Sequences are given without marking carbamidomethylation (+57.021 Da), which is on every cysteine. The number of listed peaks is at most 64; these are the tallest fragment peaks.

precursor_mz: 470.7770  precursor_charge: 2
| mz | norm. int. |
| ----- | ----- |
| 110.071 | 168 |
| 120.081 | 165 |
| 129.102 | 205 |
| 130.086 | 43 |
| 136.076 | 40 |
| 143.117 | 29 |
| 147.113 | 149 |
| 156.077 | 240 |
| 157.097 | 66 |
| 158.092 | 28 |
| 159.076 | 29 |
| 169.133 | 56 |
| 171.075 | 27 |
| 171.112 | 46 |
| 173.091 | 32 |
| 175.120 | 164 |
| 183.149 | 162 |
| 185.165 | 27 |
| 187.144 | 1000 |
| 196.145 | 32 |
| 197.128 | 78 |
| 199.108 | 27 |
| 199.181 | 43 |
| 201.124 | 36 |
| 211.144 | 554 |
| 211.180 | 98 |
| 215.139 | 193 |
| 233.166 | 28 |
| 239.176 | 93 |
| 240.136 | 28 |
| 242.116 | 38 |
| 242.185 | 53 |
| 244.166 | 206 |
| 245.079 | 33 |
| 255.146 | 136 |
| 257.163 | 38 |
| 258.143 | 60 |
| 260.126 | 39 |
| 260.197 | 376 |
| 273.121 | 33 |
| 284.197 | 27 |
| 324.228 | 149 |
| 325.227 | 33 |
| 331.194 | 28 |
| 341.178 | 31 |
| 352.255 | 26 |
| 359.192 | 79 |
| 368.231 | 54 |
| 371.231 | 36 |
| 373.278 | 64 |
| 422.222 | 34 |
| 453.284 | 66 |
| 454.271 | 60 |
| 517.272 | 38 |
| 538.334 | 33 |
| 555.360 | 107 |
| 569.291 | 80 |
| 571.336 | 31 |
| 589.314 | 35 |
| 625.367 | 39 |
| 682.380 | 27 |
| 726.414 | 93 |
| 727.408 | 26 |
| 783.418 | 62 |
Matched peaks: 156.08 (y1 +H), 255.15 (y2 +V), 368.23 (y3 +L), 538.33 (y5 +AV), 625.37 (y6 +S), 726.41 (y7 +T), 215.14 (b2 +TI), 197.13 (b2-H2O), 187.14 (a2), 240.14 (int SAV-H2O), 242.12 (int TSA-H2O), 258.14 (int SAV), 260.13 (int TSA), 284.20 (int AVL), 359.19 (int TSAV), 371.23 (int SAVL), 110.07 (H immonium)
Interpretation: TITSAVLVH, confident, 99%
Modifications: none
Formula: C42H73N11O13
Mass error: +0.5 ppm
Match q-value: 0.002
Precursor neutral mass: 939.539 Da
Residues whose order the peaks leave open: T1-I2, A5-V6

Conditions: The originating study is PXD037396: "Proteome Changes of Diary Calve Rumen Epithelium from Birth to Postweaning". Sampled organism(s): Bos taurus. Sample conditions: strain: Holstein; material: rumen epithelium. Cleaved with trypsin. MS instrument: Q Exactive HF | fragmentation: HCD.